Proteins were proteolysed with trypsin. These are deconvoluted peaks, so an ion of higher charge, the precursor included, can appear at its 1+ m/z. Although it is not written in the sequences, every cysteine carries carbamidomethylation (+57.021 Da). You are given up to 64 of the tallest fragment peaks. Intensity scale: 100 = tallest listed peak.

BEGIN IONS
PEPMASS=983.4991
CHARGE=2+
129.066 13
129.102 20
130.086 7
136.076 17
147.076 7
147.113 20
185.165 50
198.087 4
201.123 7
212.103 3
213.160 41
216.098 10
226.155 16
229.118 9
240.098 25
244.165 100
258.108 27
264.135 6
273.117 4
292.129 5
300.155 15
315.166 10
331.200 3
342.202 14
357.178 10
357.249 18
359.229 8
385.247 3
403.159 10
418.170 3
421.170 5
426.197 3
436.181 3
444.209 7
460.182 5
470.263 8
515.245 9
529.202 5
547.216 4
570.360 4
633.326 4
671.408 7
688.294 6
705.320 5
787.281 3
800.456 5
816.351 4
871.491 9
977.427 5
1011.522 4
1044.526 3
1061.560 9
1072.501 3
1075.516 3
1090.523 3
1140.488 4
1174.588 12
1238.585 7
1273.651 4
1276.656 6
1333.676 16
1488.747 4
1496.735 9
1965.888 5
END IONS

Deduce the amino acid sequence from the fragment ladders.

In neutral form, the 2+ precursor at m/z 983.4991 has a mass of 1964.984 Da.

y ladder, starting at 19.018 for water plus a proton, read from the C-terminus:
y1 147.113: +128.095 = K
y2 244.165: +97.052 = P
y3 357.249: +113.084 = L/I
y5 570.360: +213.111 = possibly G + R, or N + V (order not shown)
y6 671.408: +101.048 = T
y7 800.456: +129.048 = E
y8 871.491: +71.035 = A
y9 1061.560: +190.069 = W(+3.99)
y11 1276.656: +215.096 = possibly N + T, or Q + S (order not shown)
y12 1333.676: +57.020 = G
y13 1496.735: +163.059 = Y
MH+ - last y ion: 469.26 = an unassigned stretch

Series: b; read from: N-terminus; start: a proton (1.007):
b2 213.160: +212.153 = possibly L/I + V (order not shown)
b3 342.202: +129.042 = E
b4 470.263: +128.061 = Q
b5 633.326: +163.063 = Y

Sequence with mass gaps: [212.153 Da]EQYG[215.096 Da]W[Trp->Kynurenin]AET[213.111 Da]LPK. L stands for leucine or isoleucine, which have the same mass.

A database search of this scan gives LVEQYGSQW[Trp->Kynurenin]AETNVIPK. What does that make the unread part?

Gap 212.153 -> LV (212.152)
Gap 215.096 -> SQ (215.091)
Gap 213.111 -> NV (213.111)
Total: 1964.984 Da calculated, 1964.984 Da from the precursor.

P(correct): 90%
Identified fragments: 129.102: y1-H2O+ | 130.086: y1-NH3+ | 136.076: Y immonium | 147.113: y1+ | 185.165: a2+ | 198.087: internal SQ-H2O | 201.123: internal VE-CO | 213.160: b2+ | 216.098: internal SQ | 226.155: y2-H2O+ | 229.118: internal VE | 240.098: internal EQ-H2O | 244.165: y2+ | 258.108: internal EQ | 264.135: internal QY-CO | 273.117: internal GSQ | 292.129: internal QY | 315.166: internal TNV | 342.202: b3+ | 357.178: internal VEQ | 357.249: y3+ | 403.159: internal EQY-H2O | 421.170: internal EQY | 436.181: internal QYGS | 444.209: internal ETNV | 470.263: b4+ | 570.360: y5+ | 633.326: b5+ | 671.408: y6+ | 800.456: y7+ | 871.491: y8+ | 1044.526: y9-NH3+ | 1061.560: y9+ | 1276.656: y11+ | 1333.676: y12+ | 1496.735: y13+